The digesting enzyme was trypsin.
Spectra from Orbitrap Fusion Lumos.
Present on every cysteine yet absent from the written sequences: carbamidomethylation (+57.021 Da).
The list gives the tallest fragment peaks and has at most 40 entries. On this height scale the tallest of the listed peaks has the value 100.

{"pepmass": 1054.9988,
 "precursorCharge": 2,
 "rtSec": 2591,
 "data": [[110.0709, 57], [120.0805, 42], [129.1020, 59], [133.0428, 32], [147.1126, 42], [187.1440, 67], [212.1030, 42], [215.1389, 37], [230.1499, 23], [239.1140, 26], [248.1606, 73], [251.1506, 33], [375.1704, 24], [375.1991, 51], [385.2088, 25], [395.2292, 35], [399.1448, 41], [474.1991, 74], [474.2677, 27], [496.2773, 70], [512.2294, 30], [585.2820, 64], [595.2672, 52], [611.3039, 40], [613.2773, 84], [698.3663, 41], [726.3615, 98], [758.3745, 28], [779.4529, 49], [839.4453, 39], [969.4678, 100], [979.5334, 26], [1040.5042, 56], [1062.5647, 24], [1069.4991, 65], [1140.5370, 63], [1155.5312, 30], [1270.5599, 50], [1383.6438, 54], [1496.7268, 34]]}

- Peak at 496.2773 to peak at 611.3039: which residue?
  The residue mass of aspartate (D) is 115.0269, which matches the gap of 115.0266.

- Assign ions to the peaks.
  [(110.0709, "immonium H"), (120.0805, "immonium F"), (129.1020, "y1-H2O"), (133.0428, "immonium C(cam)"), (147.1126, "y1"), (187.1440, "a2"), (212.1030, "internal PN"), (215.1389, "b2"), (230.1499, "y2-H2O"), (239.1140, "internal TH"), (248.1606, "y2"), (251.1506, "internal HL"), (375.1704, "b3"), (395.2292, "y3"), (399.1448, "internal CTH"), (474.1991, "internal PNFD"), (496.2773, "y4"), (512.2294, "internal ICTH"), (585.2820, "a5"), (595.2672, "b5-H2O"), (611.3039, "y5"), (613.2773, "b5"), (698.3663, "a6"), (726.3615, "b6"), (758.3745, "y6"), (839.4453, "b7"), (969.4678, "y8"), (1040.5042, "y9"), (1069.4991, "b9"), (1140.5370, "b10"), (1155.5312, "y10"), (1270.5599, "y11"), (1383.6438, "y12"), (1496.7268, "y13")]

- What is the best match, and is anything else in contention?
    TICTHLIDDAPNFDTFTK (confidence 99%)

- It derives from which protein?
  Glycerol-3-phosphate cytidylyltransferase (CTM46_01315, A0A2D3LIK9), residues 319 to 336 (not unique: other genes encoding it, 11).

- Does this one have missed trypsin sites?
  It has none.